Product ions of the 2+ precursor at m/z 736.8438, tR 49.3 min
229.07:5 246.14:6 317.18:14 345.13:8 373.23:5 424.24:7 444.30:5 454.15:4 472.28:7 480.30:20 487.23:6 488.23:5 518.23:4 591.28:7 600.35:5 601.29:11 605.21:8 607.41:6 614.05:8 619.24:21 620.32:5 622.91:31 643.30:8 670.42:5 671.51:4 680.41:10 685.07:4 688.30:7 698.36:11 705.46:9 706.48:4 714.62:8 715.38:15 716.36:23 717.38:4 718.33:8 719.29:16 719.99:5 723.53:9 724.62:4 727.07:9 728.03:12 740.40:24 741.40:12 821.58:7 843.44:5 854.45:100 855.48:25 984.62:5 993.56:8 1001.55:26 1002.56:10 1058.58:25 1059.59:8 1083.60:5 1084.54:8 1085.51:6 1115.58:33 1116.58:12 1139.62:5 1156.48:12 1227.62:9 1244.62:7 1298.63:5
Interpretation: LDEGGFNPYYAAR
Confidence: 99%
Modifications: none | Molecular formula: C67H93N17O21 | Calculated mass: 1471.6732 Da | Bond coverage: 12 of 12 | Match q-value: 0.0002 | Residues whose order the peaks leave open: none
Identified fragments: {"246.14": "y_2", "317.18": "y_3", "444.30": "a_5", "454.15": "b_5-H2O", "472.28": "b_5", "480.30": "y_4", "591.28": "a_6", "601.29": "b_6-H2O", "619.24": "b_6", "620.32": "b_6 13C", "622.91": "y_11++", "643.30": "y_5", "680.41": "y_12++", "715.38": "b_7-H2O", "716.36": "b_7-NH3", "717.38": "b_7-NH3 13C", "728.03": "precursor-H2O++", "740.40": "y_6", "741.40": "y_6 13C", "854.45": "y_7", "855.48": "y_7 13C", "993.56": "b_9", "1001.55": "y_8", "1002.56": "y_8 13C", "1058.58": "y_9", "1059.59": "y_9 13C", "1115.58": "y_10", "1116.58": "y_10 13C", "1139.62": "b_10-NH3", "1156.48": "b_10", "1227.62": "b_11 or y_11-NH3", "1244.62": "y_11", "1298.63": "b_12"}

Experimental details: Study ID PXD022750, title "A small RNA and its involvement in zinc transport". Organism: Haloferax volcanii. Sample details: strain: H66; genotype: wild type; material: cells; extract: cytosolic fraction; medium: Hv-Ca medium with uracil; time: exponential phase (OD650 0.6-0.74). The enzyme used for digestion was trypsin. Precursors were fragmented using CID; instrument: LTQ Orbitrap Velos. Fragment masses are of low resolution, good to about 0.5 m/z.